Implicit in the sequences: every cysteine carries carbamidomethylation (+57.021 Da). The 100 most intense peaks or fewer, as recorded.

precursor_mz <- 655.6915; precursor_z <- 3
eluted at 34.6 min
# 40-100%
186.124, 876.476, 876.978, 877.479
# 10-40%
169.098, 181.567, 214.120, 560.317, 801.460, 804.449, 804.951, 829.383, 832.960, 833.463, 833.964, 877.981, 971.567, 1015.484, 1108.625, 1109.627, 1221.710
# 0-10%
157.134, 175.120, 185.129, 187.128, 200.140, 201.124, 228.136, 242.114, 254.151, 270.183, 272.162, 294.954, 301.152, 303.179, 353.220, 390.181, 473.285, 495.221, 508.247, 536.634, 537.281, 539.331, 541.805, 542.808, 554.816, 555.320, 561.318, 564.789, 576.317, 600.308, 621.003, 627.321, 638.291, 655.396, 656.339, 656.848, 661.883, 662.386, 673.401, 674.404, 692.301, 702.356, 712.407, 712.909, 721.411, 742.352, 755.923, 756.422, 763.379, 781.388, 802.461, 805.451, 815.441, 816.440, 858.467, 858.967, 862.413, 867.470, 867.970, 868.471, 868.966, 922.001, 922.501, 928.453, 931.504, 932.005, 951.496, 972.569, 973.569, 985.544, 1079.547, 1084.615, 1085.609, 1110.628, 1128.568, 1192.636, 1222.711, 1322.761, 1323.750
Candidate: NVSGPSTTLHK(ac)QLSK(ac)QR
Certainty: good
Modified residues: acetylation on K11 and acetylation on K15
Calculated monoisotopic mass: 1964.0439 Da
Bonds covered: 15 of 16
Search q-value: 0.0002
Species: Saccharomyces cerevisiae
Measured neutral mass: 1964.053 Da
Order not fixed by the main ion series: N1-V2
Peaks accounted for:
- y1, 175.120
- a2, 186.124
- a2 iso1, 187.128
- int. LS, 201.124
- b2, 214.120
- int. SGP, 242.114
- b3, 301.152
- y2, 303.179
- y3, 473.285
- y8(2+), 554.816
- y8(2+) iso1, 555.320
- y4, 560.317
- y4 iso1, 561.318
- y10(2+), 661.883
- y10(2+) iso1, 662.386
- y5, 673.401
- y5 iso1, 674.404
- y11(2+), 712.407
- y11(2+) iso1, 712.909
- y12(2+), 755.923
- y12(2+) iso1, 756.422
- y6, 801.460
- y6 iso1, 802.461
- y13(2+), 804.449
- y13(2+) iso1, 804.951
- y13(2+) iso2, 805.451
- y14(2+), 832.960
- y14(2+) iso1, 833.463
- y14(2+) iso2, 833.964
- y15-H2O(2+), 867.470
- y15-NH3(2+), 867.970
- y15-NH3(2+) iso1, 868.471
- y15-NH3(2+) iso2, 868.966
- y15(2+), 876.476
- y15(2+) iso1, 876.978
- y15(2+) iso2, 877.479
- y15(2+) iso3, 877.981
- y7, 971.567
- y7 iso1, 972.569
- y7 iso2, 973.569
- y8, 1108.625
- y8 iso1, 1109.627
- y8 iso2, 1110.628
- y9, 1221.710
- y9 iso1, 1222.711
- y10, 1322.761

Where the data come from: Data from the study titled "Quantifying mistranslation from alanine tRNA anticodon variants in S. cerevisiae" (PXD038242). The sample was prepared from Saccharomyces cerevisiae. The study measures how much alanine is wrongly incorporated into yeast proteins when cells express one of 57 alanine tRNAs with altered anticodons. Each strain carries a single-copy plasmid with one tRNA variant under doxycycline induction, and the proteome is analysed by LC-MS/MS to detect substitutions of the codon-specified amino acid by alanine. The proteins were cleaved with trypsin. Spectra were recorded on Orbitrap Eclipse using HCD fragmentation.